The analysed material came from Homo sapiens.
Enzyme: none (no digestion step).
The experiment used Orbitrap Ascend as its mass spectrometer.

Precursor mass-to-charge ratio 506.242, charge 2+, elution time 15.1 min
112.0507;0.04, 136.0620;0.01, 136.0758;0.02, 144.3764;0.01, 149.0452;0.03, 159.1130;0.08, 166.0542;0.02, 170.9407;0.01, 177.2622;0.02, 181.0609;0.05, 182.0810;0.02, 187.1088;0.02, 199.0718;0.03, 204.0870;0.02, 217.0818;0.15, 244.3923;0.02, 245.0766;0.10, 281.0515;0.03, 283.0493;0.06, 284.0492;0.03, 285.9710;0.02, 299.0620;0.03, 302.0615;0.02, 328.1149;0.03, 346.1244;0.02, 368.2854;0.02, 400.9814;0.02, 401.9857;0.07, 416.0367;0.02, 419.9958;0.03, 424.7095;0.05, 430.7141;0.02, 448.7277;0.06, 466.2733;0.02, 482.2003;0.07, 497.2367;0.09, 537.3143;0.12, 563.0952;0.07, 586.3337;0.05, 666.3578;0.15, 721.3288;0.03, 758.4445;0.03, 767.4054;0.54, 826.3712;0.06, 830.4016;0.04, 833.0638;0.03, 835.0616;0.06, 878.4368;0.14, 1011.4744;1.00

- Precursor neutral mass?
  Evaluating 2 × (m/z − 1.00728) gives 1010.469 Da.

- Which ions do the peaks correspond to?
  y1 at 182.08; y3 at 466.27; y4 at 537.31; y5 at 666.36; y6 at 767.41; y7++ at 448.73; b2 at 245.08; b3 at 346.12; b7 at 830.40; y7-H2O at 878.44; b3-H2O at 328.11; a2 at 217.08; p-H2O++ at 497.24; p at 1011.47; Y immonium at 136.08

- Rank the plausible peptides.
  DETEARKY
Probability: 99%

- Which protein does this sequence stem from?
  18S rRNA (guanine-N(7))-methyltransferase (BUD23, O43709), residues 19 to 26.

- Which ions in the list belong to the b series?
  b2, b3 and b7.

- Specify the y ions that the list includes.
  y1, y3, y4, y5, y6 and y7.

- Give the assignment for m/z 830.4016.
  The peak at m/z 830.4016 is the ion b7, which here means the first 7 residues (DETEARK), charge 1+.